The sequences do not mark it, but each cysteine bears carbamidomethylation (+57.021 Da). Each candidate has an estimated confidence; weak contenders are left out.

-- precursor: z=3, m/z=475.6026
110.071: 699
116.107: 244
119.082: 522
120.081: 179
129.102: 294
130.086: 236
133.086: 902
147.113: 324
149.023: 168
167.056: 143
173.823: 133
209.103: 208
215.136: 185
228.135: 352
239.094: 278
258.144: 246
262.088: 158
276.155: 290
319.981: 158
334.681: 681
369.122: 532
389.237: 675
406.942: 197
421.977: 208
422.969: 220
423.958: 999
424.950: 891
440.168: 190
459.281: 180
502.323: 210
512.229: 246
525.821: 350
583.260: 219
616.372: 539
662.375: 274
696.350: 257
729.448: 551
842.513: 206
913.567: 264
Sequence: TCLHAILNILEK
Confidence: 99%
Not ruled out: none
Precursor mass error: +0.2 ppm
Share of listed intensity explained: 47%
Bond coverage: 11 of 11
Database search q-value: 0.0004
Source protein: Nuclear pore complex protein Nup205 (NUP205, Q92621)
Taxon: Homo sapiens
Peak labels: y1 (147.113), y2 (276.155), y3 (389.237), y4 (502.323), y5 (616.372), y6 (729.448), y8 (913.567), y9++ (525.821), y11++ (662.375), b2 (262.088), b4 (512.229), b5 (583.260), b6 (696.350), y1-H2O (129.102), y1-NH3 (130.086), y2-H2O (258.144), internal HA (209.103), internal LN (228.135), imm(H) (110.071)

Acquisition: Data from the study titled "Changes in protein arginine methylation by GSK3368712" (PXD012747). Species sampled: Homo sapiens. The enzyme used for digestion was trypsin. Fragment ions were generated by HCD.